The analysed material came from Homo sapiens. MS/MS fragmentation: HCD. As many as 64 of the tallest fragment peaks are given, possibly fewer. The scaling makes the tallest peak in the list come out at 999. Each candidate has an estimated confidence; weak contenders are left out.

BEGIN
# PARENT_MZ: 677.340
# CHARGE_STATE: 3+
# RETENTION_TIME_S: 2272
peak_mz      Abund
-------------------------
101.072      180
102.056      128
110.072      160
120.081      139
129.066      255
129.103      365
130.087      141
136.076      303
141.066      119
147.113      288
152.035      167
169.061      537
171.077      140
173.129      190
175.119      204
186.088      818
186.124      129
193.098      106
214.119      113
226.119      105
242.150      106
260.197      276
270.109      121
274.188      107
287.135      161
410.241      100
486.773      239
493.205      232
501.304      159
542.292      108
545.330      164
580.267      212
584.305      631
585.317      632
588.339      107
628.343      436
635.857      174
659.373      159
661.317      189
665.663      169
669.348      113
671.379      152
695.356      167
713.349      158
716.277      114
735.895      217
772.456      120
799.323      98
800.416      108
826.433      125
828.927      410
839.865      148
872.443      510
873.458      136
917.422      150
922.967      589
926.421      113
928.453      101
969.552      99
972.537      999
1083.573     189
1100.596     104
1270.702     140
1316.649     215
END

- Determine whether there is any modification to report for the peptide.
  No, none to report.

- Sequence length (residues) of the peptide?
  Number of residues: 20.

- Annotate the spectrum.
  immonium Q at 101.07, immonium E at 102.06, int AG at 129.07, y(1)-H2O at 129.10, y(1)-NH3 at 130.09, y(1) at 147.11, b(2)-NH3 at 169.06, b(2) at 186.09, int QP at 226.12, int LQ at 242.15, y(2) at 260.20, b(3)-NH3 at 270.11, b(3) at 287.14, y(9)++ at 486.77, y(10)-NH3++ at 542.29, y(5) at 545.33, y(12)++ at 635.86, y(13)++ at 671.38, y(14)++ at 735.90, b(9)-H2O at 799.32, y(15)++ at 800.42, y(16)++ at 828.93, y(17)++ at 872.44, y(18)++ at 922.97, y(9) at 972.54, y(10)-NH3 at 1083.57, y(10) at 1100.60, y(12) at 1270.70

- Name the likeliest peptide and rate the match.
  GQTSGEEAGLQPSKDEGVLK (99%)

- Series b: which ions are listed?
  b2 and b3.

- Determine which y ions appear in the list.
  y1, y2, y5, y9, y10, y12, y13, y14, y15, y16, y17 and y18.

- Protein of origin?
  Ribosomal protein S6 kinase alpha-1 (RPS6KA1, Q15418), residues 23 to 42.

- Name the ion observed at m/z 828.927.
  The annotation at m/z 828.927 is y(16)++, which stands for the last 16 residues (GEEAGLQPSKDEGVLK), charge 2+.